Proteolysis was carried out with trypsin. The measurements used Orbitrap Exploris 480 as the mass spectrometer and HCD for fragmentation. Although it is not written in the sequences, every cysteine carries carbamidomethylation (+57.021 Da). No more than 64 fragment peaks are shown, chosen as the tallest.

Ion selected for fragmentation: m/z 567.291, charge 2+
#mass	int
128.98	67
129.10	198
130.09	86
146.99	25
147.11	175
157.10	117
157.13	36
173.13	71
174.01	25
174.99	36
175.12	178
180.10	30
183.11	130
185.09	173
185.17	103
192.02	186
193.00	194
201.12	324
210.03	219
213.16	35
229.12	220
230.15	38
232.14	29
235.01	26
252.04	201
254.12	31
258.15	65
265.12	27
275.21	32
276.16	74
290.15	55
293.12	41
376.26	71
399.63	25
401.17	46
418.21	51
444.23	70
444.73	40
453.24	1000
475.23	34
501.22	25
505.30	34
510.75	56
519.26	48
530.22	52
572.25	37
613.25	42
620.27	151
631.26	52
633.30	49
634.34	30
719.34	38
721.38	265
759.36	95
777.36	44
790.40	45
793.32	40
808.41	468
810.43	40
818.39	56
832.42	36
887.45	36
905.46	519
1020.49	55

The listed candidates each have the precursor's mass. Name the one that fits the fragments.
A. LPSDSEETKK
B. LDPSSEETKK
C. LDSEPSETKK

LDPSSEETKK, candidate B. Compare the matched b and y ions: 8 for A, 12 for B and 9 for C.

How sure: very strong, 99%
Marked peaks: y(8)++ (453.24), y(8)+ (905.46), y(7)+ (808.41), a(2)+ (201.12), y(6)+ (721.38), b(2)+ (229.12), y(1)-H2O+ (129.10), y(1)+ (147.11), int(PS) (185.09), int(PS-CO) (157.10), y(1)-NH3+ (130.09), y(3)+ (376.26), y(8)-H2O++ (444.23), y(9)++ (510.75), y(9)+ (1020.49), int(PSSEET) (631.26), int(PSSEE) (530.22), int(PSSE) (401.17), y(7)-H2O+ (790.40), int(TK) (230.15), y(8)-H2O+ (887.45), y(4)+ (505.30), y(2)+ (275.21), y(5)+ (634.34)